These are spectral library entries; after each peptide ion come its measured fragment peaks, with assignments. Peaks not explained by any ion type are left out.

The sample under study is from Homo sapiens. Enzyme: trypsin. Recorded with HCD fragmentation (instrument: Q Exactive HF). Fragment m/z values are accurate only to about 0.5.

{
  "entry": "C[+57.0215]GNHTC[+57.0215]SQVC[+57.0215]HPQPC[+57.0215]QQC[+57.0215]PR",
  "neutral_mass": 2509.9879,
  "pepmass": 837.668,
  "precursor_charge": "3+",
  "masses": [133.1,175.2,226.3,235.2,255.2,272.2,332.2,441.2,469.0,473.3,570.2,688.3,730.4,848.4,928.4,945.4,946.5,971.7,1027.4,1044.4,1056.4,1073.5,1074.4,1170.5,1171.5,1204.5,1307.7],
  "heights": [11,6,19,9,8,11,8,10,9,12,8,8,8,7,11,100,31,6,6,13,8,8,6,64,35,8,8],
  "assignment": ["a1","y1","b4-H2O^2+","b4^2+","y2-NH3","y2","b3","a4","b4","b8^2+ or y7^2+","b5","y5","b6","y6","b8-NH3 or y7-NH3","y7","y7 13C","y15^2+","b9-NH3","b9","y8-NH3","y8","y8 13C","y9","y9 13C","b10","y10"]
}
Reliability: 0.99

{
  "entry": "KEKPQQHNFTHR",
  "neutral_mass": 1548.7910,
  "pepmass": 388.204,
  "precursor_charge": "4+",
  "masses": [120.2,157.1,175.1,240.2,312.2,396.2,413.4,414.3,560.3,561.3,583.0,674.3,675.4,811.4,939.4],
  "heights": [27,13,92,42,64,13,100,28,35,15,22,36,13,15,13],
  "assignment": ["imm. F","y1-H2O or y2^2+","y1","b2-H2O","y2","y3-NH3","y3","y3 13C","y4","y4 13C","y9^2+","y5","y5 13C","y6","y7"]
}
Reliability: 0.99

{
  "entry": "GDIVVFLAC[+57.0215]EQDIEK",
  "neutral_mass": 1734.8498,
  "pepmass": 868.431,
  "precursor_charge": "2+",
  "masses": [147.1,173.1,258.1,276.2,286.2,385.2,389.2,484.3,486.2,504.3,761.4,921.4,992.4,1105.5,1252.7,1351.7],
  "heights": [54,22,41,26,100,76,48,28,23,31,23,48,54,33,47,29],
  "assignment": ["y1","b2","a3","y2","b3","b4","y3","b5","y4-H2O","y4","y6","y7","y8","y9","y10","y11"]
}
Reliability: 0.99